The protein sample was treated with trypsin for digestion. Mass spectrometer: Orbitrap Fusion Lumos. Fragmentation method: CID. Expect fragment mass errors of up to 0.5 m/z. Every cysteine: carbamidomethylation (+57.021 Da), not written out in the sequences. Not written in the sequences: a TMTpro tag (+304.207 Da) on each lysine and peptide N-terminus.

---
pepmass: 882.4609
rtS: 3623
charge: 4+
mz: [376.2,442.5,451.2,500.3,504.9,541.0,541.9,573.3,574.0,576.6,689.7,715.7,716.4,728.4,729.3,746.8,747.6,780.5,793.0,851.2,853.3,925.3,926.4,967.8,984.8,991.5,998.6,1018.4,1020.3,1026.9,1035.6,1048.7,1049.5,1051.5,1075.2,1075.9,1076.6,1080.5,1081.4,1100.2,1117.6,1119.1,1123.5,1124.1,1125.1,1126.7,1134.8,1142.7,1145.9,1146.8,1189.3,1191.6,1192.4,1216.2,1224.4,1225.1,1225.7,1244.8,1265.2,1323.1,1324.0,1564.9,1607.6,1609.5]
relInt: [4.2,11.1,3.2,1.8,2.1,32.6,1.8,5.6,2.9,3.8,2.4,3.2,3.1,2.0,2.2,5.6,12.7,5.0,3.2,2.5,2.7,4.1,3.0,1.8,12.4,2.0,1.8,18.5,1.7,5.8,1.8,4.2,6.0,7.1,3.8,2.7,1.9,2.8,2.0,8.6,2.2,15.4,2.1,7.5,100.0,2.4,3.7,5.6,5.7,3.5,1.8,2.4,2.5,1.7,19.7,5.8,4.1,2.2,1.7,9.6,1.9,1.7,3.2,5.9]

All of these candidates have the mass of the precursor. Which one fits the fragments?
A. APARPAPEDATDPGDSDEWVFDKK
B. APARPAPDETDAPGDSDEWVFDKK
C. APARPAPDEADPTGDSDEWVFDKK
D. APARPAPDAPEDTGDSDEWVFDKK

Candidate D, APARPAPDAPEDTGDSDEWVFDKK. Count the b and y ions that match: 18 for A, 19 for B, 21 for C and 24 for D.

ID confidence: 0.99
Annotated peaks: 451.2: y1 | 442.5: y2^2 | 1145.9: y4 | 1244.8: y5 | 1018.4: y12^2 | 1075.9: y13^2 | 1224.4: y16^2 | 376.2: b1 | 1080.5: b8 | 541.0: b8^2 | 984.8: b17^2 | 1191.6: b20^2 | 1081.4: b8+i | 1146.8: y4+i